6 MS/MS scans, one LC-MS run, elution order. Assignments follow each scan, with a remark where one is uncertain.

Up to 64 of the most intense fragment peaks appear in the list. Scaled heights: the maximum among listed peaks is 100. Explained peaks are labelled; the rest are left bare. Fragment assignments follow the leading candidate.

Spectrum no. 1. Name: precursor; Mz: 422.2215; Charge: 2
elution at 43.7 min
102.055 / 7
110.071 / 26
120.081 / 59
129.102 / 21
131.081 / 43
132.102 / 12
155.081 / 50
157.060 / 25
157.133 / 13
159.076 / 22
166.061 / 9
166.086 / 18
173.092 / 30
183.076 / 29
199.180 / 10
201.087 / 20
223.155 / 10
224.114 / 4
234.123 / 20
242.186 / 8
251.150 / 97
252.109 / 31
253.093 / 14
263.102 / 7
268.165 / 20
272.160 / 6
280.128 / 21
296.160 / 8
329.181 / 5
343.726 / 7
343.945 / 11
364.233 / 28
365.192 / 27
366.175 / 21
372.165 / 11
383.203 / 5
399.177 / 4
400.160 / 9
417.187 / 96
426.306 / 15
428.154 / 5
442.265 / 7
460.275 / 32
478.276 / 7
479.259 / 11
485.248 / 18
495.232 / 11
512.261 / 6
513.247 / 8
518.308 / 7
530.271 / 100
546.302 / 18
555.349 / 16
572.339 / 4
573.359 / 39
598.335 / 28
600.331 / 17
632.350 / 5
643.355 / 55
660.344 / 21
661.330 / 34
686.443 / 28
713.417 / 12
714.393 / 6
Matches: no peptide assigned

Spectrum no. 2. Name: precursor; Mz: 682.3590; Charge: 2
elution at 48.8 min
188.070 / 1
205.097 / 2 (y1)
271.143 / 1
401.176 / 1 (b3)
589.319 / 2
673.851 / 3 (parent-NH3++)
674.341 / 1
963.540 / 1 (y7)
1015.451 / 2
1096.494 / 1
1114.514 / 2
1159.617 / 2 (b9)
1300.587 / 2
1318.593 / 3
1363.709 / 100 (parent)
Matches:
- REDVYQRIVW (confidence 0.60)

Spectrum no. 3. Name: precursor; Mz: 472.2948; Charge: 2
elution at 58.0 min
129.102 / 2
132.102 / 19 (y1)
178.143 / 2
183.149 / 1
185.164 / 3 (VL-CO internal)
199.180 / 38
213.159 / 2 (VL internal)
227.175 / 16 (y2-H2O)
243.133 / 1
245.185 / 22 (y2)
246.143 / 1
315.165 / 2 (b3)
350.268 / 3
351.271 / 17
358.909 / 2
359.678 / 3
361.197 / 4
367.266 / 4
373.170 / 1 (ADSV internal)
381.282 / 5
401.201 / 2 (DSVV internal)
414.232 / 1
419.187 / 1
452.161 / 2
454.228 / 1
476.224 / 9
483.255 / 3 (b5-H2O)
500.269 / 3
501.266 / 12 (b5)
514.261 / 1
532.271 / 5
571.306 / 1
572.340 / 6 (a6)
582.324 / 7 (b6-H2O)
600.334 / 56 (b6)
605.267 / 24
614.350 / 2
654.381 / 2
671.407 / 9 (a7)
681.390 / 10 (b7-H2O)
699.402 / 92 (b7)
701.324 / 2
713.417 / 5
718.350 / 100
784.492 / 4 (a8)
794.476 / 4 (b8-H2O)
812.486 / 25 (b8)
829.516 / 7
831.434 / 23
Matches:
- KADSVVVLL (confidence 0.95)

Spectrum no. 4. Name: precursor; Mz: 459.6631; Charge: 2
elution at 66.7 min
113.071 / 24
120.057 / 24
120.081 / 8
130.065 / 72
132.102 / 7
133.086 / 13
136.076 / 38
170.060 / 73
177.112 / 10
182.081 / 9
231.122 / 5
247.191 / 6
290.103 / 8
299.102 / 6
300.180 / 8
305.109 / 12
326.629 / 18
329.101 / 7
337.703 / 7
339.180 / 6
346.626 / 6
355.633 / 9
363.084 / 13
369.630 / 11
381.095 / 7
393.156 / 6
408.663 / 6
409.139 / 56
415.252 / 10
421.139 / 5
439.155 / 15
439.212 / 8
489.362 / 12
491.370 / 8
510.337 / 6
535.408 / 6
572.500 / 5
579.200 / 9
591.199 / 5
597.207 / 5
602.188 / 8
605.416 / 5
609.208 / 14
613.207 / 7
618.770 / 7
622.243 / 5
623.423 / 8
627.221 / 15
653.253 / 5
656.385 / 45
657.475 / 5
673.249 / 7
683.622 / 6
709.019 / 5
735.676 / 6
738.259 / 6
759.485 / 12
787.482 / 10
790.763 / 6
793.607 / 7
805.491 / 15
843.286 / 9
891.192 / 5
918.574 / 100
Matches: unassigned

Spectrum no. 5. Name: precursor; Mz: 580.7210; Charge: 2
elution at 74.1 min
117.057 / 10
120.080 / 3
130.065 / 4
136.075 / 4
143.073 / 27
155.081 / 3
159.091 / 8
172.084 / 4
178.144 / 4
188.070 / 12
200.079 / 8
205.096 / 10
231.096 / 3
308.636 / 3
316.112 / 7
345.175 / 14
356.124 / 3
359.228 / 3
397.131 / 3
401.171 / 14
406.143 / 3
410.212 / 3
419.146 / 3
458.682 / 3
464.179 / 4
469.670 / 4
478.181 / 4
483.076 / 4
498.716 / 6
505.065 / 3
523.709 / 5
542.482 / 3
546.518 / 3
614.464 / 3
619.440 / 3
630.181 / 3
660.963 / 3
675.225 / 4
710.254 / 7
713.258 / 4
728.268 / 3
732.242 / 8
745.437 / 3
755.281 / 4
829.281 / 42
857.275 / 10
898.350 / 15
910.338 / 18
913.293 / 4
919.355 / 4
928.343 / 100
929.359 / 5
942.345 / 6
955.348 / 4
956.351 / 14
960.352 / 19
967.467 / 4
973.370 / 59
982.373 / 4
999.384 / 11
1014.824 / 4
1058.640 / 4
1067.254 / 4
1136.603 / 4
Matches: no confident match

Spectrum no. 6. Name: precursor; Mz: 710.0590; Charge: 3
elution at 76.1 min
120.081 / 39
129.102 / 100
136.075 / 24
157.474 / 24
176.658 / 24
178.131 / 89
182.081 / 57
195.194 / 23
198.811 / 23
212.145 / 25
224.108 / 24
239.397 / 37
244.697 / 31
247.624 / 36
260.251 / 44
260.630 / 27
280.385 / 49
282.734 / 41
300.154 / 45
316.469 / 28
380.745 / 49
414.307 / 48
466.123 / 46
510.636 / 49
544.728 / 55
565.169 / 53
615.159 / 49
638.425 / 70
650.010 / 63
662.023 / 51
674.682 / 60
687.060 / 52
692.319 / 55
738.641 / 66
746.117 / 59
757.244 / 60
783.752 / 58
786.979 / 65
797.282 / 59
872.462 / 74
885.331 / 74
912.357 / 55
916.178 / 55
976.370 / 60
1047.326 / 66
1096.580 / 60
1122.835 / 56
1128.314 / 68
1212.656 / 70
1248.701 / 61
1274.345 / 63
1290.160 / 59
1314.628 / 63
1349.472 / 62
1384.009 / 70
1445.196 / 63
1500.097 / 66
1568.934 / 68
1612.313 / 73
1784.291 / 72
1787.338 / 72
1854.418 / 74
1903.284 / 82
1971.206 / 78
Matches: no reliable match

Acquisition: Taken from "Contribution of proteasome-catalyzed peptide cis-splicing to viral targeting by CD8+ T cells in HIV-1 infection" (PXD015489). Sampled organism(s): Homo sapiens. Enzyme field: none; sample not digested. What were the spectra measured on? Orbitrap Fusion Lumos.